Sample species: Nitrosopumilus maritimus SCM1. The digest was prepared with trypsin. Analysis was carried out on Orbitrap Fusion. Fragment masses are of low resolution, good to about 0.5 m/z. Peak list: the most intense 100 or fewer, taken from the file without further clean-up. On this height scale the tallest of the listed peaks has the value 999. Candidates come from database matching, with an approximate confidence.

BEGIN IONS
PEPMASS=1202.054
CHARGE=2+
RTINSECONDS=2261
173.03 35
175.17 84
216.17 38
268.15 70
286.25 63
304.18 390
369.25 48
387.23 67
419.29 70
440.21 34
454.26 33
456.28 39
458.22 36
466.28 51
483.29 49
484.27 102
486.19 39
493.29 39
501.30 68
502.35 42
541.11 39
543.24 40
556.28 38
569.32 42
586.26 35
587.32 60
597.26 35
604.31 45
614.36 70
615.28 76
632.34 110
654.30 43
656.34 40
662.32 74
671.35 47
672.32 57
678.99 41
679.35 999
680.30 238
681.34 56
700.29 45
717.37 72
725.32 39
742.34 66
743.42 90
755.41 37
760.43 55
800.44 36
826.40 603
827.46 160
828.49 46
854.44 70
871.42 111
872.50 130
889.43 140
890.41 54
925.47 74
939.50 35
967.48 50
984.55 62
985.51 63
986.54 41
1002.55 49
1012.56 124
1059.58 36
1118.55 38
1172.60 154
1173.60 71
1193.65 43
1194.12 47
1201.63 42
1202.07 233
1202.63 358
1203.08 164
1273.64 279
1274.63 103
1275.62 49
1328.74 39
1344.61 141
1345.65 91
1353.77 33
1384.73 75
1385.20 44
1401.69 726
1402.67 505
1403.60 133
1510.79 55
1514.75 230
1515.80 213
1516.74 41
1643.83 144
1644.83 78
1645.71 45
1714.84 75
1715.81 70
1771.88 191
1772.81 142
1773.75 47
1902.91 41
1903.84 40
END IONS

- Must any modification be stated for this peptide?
  Yes. Mods: carbamidomethylation on C14.

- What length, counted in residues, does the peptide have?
  The peptide has 22 residues.

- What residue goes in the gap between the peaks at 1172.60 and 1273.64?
  It works out to 101.04, which fits threonine (T) (residue mass 101.05).

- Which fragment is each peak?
  b_2+ = 173.03, y_1+ = 175.17, b_3-H2O+ = 268.15, y_2+ = 304.18, b_4-H2O+ = 369.25, b_4+ = 387.23, y_3+ = 419.29, b_5-H2O+ = 483.29, b_5-NH3+ = 484.27, b_5+ = 501.30, a_6+ = 604.31, b_6-H2O+ = 614.36, b_6-NH3+ = 615.28, b_6+ = 632.34, y_5-NH3+ = 662.32, b_7-H2O+ = 671.35, b_7-NH3+ = 672.32, y_5+ = 679.35, y_5+ isotope = 680.30, b_8-H2O+ = 742.34, b_8-NH3+ = 743.42, b_8+ = 760.43, y_6+ = 826.40, y_6+ isotope = 827.46, b_9-H2O+ = 871.42, b_9-NH3+ = 872.50, b_9+ = 889.43, b_9+ isotope = 890.41, y_7+ = 925.47, b_10-H2O+ = 984.55, b_10-NH3+ = 985.51, b_10-NH3+ isotope = 986.54, b_10+ = 1002.55, y_8+ = 1012.56, b_11+ = 1059.58, y_9+ = 1172.60, y_9+ isotope = 1173.60, y_10+ = 1273.64, y_10+ isotope = 1274.63, y_11+ = 1344.61, y_11+ isotope = 1345.65, y_12-NH3+ = 1384.73, y_12+ = 1401.69, y_12+ isotope = 1402.67, y_13+ = 1514.75, y_13+ isotope = 1515.80, y_14+ = 1643.83, y_14+ isotope = 1644.83, y_15+ = 1714.84, y_15+ isotope = 1715.81, y_16+ = 1771.88, y_16+ isotope = 1772.81, y_17+ = 1902.91, y_17+ isotope = 1903.84

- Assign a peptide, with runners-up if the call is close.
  {"ATITNMGAEIGATC(+57.02)SVFPYDER": "99%"}

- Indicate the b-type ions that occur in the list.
  b2, b4, b5, b6, b8, b9, b10 and b11.

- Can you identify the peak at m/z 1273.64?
  Ion: y_10+. m/z: 1273.64. Corresponds to the last 10 residues (TCSVFPYDER), charge 1+.